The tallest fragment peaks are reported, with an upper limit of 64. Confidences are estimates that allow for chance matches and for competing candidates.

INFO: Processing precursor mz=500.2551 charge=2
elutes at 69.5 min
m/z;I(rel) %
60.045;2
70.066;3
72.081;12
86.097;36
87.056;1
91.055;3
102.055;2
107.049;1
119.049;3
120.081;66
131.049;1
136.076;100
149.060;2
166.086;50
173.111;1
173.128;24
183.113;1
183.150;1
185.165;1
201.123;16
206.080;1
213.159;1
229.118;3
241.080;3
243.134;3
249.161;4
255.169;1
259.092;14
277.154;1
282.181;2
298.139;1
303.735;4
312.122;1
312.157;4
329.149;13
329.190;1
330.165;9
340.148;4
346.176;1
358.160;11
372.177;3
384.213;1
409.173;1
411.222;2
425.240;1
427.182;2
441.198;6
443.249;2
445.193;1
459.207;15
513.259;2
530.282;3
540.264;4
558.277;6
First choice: SLEEVIYF
Assignment confidence: 0.99
Also possible: none
Mods: none; Elemental formula: C48H70N8O15; Precursor error: -0.4 ppm; Matched intensity: 91%; From protein: DNA-directed RNA polymerase subunit beta' (rpoC, A0A3F3H2A3); Protein positions: 125-132; Residues whose order the peaks leave open: S1-L2
Interpreted peaks: 60.045 -> a1 | 72.081 -> imm(V) | 86.097 -> imm(L/I) | 102.055 -> imm(E) | 120.081 -> imm(F) | 136.076 -> imm(Y) | 166.086 -> y1 | 173.128 -> a2 | 183.113 -> b2-H2O | 185.165 -> int VI-CO | 201.123 -> b2 | 213.159 -> int VI | 229.118 -> int EV | 241.080 -> int EE-H2O | 243.134 -> int LE | 249.161 -> int IY-CO | 259.092 -> int EE | 277.154 -> int IY | 312.157 -> b3-H2O | 329.149 -> y2 | 330.165 -> b3 | 340.148 -> int EEV-H2O | 358.160 -> int EEV | 372.177 -> int LEE | 441.198 -> b4-H2O | 459.207 -> b4 | 530.282 -> a5 | 540.264 -> b5-H2O | 558.277 -> b5

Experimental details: This one is from Fructobacillus tropaeoli. Recorded for this sample: strain: CRL 2034; material: cell-free extract; medium: MRSf; time: 24 h growth; extract: size-exclusion chromatography selenium peak fraction, trypsin digest. Digestion was done with trypsin. Instrument: Q Exactive HF (fragmentation by HCD).